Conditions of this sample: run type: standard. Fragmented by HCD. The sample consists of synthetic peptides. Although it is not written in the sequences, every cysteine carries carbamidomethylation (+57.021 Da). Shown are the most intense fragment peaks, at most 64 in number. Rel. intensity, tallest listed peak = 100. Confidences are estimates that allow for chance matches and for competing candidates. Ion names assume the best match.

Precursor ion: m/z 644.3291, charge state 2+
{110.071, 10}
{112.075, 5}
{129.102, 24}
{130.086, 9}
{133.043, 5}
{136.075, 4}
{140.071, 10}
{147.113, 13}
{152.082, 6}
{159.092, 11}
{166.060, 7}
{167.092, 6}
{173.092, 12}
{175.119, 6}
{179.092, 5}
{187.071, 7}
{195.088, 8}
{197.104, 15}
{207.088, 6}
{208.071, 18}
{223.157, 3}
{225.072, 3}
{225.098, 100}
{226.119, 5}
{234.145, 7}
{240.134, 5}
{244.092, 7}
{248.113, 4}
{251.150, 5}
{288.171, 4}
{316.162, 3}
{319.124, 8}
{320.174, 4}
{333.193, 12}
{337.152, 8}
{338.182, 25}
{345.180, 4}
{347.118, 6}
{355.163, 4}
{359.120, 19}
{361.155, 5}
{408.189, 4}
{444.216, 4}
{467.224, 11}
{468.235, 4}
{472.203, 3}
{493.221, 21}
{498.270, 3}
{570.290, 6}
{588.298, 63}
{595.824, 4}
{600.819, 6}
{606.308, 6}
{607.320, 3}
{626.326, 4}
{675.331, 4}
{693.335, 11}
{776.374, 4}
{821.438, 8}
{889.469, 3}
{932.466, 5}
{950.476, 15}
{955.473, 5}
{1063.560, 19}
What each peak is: immonium H at 110.071 | y_1-H2O at 129.102 | y_1-NH3 at 130.086 | immonium C(cam) at 133.043 | y_1 at 147.113 | immonium W at 159.092 | a_2 at 197.104 | b_2-H2O at 207.088 | HL-CO internal at 223.157 | b_2 at 225.098 | HL internal at 251.150 | y_2-NH3 at 316.162 | CW-CO internal at 319.124 | b_3-H2O at 320.174 | y_2 at 333.193 | b_3 at 338.182 | CW internal at 347.118 | SLC internal at 361.155 | b_4 at 467.224 | y_3 at 493.221 | y_4-H2O at 588.298 | y_9^2 at 600.819 | y_4 at 606.308 | y_5-H2O at 675.331 | y_5 at 693.335 | y_6 at 821.438 | y_7-H2O at 932.466 | y_7 at 950.476 | b_8 at 955.473 | y_8 at 1063.560
Best hit: SHLEKSLCWK, probability 0.99
PTMs: only the fixed ones; Molecular formula: C57H90N16O16S; Calculated monoisotopic mass: 1286.6441 Da; Explained intensity: 68%; Bond coverage: 9 of 9; Order not fixed by the main ion series: none